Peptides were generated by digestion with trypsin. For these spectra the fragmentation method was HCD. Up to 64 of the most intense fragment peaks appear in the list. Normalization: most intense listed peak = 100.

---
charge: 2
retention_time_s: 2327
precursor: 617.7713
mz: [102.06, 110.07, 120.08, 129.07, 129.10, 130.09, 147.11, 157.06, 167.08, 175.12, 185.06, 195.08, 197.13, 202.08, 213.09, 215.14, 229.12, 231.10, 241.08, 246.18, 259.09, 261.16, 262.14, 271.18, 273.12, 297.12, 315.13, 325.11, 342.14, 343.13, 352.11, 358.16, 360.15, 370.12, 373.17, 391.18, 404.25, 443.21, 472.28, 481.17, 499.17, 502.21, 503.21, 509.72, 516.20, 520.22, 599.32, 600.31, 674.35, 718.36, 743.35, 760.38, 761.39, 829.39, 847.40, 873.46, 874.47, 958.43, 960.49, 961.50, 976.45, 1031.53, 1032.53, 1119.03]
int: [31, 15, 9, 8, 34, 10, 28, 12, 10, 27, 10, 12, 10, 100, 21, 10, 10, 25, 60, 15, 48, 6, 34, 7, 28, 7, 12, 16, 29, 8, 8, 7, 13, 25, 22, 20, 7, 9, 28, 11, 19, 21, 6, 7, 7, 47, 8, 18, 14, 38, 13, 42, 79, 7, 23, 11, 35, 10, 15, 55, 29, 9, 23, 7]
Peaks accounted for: 147.11 y1, 262.14 y2, 391.18 y3, 520.22 y4, 718.36 y6, 847.40 y7, 976.45 y8, 259.09 b2, 129.10 y1-18, 130.09 y1-17, 373.17 y3-18, 502.21 y4-18, 829.39 y7-18, 958.43 y8-18, 241.08 b2-18, 370.12 b3-18, 499.17 b4-18, 102.06 a1, 231.10 a2
Assignment: EEEEVVEEDK
Assignment confidence: 0.99
Elemental formula: C50H79N11O25; Error: +2.6 ppm; Matched intensity: 40%; Cleavages seen: 7 of 9; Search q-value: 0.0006; Stretches of unproven order: none